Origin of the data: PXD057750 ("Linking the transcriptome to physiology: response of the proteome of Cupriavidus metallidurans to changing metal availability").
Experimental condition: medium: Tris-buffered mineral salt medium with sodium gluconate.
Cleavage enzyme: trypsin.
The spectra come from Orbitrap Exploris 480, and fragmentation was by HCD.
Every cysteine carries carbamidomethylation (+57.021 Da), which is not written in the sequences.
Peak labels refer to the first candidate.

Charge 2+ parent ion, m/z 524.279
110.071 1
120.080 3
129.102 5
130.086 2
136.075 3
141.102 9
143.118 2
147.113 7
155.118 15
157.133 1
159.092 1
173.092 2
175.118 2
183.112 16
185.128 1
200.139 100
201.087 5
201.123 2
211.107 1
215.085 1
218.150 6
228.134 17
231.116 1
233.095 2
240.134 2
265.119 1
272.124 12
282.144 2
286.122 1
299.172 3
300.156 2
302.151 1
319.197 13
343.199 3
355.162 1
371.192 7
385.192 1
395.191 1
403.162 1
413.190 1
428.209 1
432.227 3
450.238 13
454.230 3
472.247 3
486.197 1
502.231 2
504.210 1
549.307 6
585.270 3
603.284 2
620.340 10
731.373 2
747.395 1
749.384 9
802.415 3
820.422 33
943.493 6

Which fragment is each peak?
y1-18 129.10; y1-17 130.09; y1 147.11; internal IA-28 157.13; internal TA 173.09; internal IA 185.13; a2 200.14; internal AE 201.09; y2-17 201.12; b2-17 211.11; internal MT-18 215.09; y2 218.15; b2 228.13; internal VM 231.12; internal MT 233.10; internal AEA 272.12; b3-17 282.14; b3 299.17; internal EAV 300.16; internal AVM 302.15; y3 319.20; internal AEAV 371.19; b4 428.21; y4-18 432.23; y4 450.24; y5 549.31; y6 620.34; y7-18 731.37; y7 749.38; y8-18 802.42; y8 820.42

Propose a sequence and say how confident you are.
NIAEAVMTAK (0.99)

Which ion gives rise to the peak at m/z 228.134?
The peak at m/z 228.134 is the ion b2, which here means the first 2 residues (NI), charge 1+.

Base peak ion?
The peak at m/z 200.139 is assigned to a2, which represents the first 2 residues (NI), charge 1+, minus CO.

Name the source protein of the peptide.
Elongation factor G 1 (fusA1, Q1LI29), residues 691 to 700.

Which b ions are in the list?
b2, b3 and b4.